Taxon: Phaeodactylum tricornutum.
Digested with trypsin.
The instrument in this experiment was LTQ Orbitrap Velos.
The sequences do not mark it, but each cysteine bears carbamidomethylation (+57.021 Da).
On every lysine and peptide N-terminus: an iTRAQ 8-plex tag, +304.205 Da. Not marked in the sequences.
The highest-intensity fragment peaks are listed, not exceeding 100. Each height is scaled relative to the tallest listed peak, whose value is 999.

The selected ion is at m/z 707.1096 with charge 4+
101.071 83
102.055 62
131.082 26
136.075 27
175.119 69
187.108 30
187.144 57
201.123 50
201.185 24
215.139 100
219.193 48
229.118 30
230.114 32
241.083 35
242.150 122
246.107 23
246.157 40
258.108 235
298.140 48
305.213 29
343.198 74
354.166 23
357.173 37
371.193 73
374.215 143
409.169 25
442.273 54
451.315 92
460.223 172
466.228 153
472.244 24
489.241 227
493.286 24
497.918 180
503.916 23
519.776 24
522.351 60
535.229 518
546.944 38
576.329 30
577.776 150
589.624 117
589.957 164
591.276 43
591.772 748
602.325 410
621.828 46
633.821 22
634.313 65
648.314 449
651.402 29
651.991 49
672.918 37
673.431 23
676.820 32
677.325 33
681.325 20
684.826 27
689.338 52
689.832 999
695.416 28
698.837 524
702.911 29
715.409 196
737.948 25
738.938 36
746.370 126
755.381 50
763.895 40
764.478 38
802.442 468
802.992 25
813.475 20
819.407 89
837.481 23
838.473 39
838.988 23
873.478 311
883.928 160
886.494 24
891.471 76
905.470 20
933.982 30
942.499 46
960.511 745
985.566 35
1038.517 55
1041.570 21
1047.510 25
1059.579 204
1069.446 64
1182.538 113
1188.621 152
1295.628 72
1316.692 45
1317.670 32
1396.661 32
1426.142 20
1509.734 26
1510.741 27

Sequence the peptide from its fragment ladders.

With m/z 707.1096 and charge 4+, the precursor has a neutral mass of 2824.409 Da.

The y series goes from the C-terminus, and its starting value is water plus a proton (19.018):
y1 175.119: +156.101 = R
y2 246.157: +71.038 = A
y3 374.215: +128.058 = Q
y4 489.241: +115.026 = D
y5 602.325: +113.084 = L/I
y6 715.409: +113.084 = L/I
y7 802.442: +87.033 = S
y8 873.478: +71.036 = A
y9 960.511: +87.033 = S
y10 1059.579: +99.068 = V
y11 1188.621: +129.042 = E
y12 1316.692: +128.071 = Q
From the last y ion to the intact peptide (MH+): 1508.72 = residues not identified by this step

Here is the b series, read from the N-terminus and starting from a proton (1.007):
b1 442.273: +441.266 = H with the terminal +304.21
b ion 1069.446: +627.173 = residues not identified by this step
b ion 1182.538: +113.092 = L/I
b ion 1295.628: +113.090 = L/I
b ion 1396.661: +101.033 = T

Joining the ladders at b 1396.661 and y 1316.692: 113.07 = L/I

That gives H{627.173}LLTLQEVSASLLDQAR; these steps do not settle the rest. L stands for leucine or isoleucine, which have the same mass.

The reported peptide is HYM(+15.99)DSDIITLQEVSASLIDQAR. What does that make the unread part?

Gap 627.173 -> YM(+15.99)DSD (627.185)
The peptide's calculated mass is 2824.422 Da.

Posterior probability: 0.99
Fragment ions: 689.83 b9-H2O++, 591.77 b7++, 960.51 y9, 698.84 b9++, 535.23 b6++, 802.44 y7, 648.31 b8++, 602.33 y5, 873.48 y8, 258.11 int(QE), 489.24 y4, 1059.58 y10, 715.41 y6, 883.93 b12++, 1188.62 y11, 374.22 y3, 746.37 b10-H2O++, 242.15 int(LQ), 1182.54 b7, 215.14 int(IT), 819.41 b11++, 101.07 Imm-Q, 343.20 int(TLQ), 371.19 int(LQE), 1295.63 b8, 175.12 y1, 1069.45 b6, 102.06 Imm-E, 187.14 int(IT-CO), 442.27 b1, 201.12 int(SL), 755.38 b10++, 942.50 y9-H2O, 1316.69 y12, 246.16 y2, 1396.66 b9, 230.11 int(QE-CO), 229.12 int(DI), 187.11 int(VS), 305.21 intact tag, 136.08 Imm-Y, 1047.51 b16-NH3++, 472.24 y9-NH3++, 246.11 int(SAS), 1041.57 y10-H2O